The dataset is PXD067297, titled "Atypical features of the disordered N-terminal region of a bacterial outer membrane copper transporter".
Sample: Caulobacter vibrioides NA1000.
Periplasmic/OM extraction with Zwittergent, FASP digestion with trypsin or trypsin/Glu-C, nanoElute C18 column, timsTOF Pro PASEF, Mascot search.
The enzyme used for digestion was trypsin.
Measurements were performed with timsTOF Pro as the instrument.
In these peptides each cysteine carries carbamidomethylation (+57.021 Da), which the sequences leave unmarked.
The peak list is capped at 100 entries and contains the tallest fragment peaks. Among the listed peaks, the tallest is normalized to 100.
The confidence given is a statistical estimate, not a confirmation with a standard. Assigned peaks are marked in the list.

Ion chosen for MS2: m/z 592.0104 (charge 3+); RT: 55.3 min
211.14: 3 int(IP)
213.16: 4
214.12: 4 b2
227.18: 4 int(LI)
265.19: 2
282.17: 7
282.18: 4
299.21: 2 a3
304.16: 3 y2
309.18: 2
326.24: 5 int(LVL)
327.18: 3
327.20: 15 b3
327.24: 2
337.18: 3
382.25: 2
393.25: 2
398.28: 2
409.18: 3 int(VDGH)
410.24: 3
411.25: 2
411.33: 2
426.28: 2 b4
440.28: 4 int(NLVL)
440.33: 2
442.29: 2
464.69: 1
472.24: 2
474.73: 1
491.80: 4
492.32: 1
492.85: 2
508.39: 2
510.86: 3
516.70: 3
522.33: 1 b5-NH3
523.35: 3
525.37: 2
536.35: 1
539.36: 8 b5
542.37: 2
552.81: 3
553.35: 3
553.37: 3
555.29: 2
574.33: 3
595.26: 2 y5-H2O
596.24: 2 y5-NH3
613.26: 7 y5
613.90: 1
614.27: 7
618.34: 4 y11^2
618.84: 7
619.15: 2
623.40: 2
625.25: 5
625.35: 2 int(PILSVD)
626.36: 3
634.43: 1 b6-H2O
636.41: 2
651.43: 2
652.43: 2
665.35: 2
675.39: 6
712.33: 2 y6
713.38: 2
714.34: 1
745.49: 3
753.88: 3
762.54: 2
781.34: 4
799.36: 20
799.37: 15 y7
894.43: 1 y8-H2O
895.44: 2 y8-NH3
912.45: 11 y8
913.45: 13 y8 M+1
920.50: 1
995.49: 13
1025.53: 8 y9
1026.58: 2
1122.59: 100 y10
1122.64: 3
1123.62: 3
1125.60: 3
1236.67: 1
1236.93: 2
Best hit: VNLVLIPILSVDGHER
Estimated probability: 0.99
Modified residues: none
Chemical formula: C80H136N22O23
Theoretical neutral mass: 1773.0149 Da
Error: -3.1 ppm
Bonds covered: 11 of 15
From protein: Peptidase, M14 family (CCNA_00313, A0A0H3C5L8)
Location: 157-172
Taxon: Caulobacter vibrioides